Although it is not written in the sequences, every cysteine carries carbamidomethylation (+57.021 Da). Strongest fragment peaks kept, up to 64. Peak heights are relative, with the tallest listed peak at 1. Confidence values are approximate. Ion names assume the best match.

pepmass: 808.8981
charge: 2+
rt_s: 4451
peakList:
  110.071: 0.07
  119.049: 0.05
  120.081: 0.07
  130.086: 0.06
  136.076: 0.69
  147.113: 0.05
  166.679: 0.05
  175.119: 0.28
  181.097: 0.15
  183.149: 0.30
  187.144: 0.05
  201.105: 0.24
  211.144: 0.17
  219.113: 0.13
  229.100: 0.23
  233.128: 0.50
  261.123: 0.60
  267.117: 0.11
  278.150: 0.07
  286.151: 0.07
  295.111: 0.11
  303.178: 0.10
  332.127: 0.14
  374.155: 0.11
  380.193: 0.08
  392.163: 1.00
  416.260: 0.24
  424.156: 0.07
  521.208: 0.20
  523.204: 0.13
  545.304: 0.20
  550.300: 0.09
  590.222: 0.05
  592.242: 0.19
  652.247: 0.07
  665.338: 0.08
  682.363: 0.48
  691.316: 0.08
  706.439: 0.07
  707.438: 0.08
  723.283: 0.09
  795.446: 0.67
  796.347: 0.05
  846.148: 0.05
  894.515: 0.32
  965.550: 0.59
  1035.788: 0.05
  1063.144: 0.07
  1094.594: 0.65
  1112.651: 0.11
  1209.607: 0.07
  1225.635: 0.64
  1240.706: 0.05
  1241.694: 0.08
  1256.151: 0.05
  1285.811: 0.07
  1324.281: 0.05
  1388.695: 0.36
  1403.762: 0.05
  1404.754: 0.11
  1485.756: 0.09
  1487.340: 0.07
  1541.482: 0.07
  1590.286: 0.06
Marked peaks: {"b3": 392.163, "Imm-Y": 136.076, "y6": 795.446, "y9": 1094.594, "y10": 1225.635, "int. PY": 261.123, "y8": 965.550, "int. PY-CO": 233.128, "y5": 682.363, "y11": 1388.695, "y7": 894.515, "y1": 175.119, "y3": 416.260, "a2": 201.105, "b2": 229.100, "y4": 545.304, "int. PYME": 521.208, "int. PYMEA": 592.242, "int. MEA": 332.127, "b4": 523.204, "b3-H2O": 374.155, "int. YM-CO": 267.117, "int. YM": 295.111, "y2": 303.178, "b6": 723.283, "y12": 1485.756, "y5-NH3": 665.338, "int. PYMEAV": 691.316, "int. IHE": 380.193, "b5": 652.247, "Imm-H": 110.071, "int. YME": 424.156, "y2-NH3": 286.151}
Best candidate: MPYMEAVIHEIQR - confident
Molecular formula: C71H113N19O20S2; Theoretical neutral mass: 1615.7851 Da; Precursor error: -2.1 ppm; Backbone bonds with an ion: 12 of 12; Observed mass: 1615.782 Da

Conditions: Sample from Homo sapiens. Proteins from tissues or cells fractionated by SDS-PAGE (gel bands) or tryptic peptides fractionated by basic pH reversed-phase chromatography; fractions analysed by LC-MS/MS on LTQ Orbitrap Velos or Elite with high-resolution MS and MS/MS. Experimental condition: clinical group: histologically normal; time: adult; material: liver; extract: basic reversed-phase peptide fractionation; method: basic reversed-phase fractionation, LTQ Orbitrap Elite; fraction: 17. Protease: trypsin. Method used for fragmentation: HCD.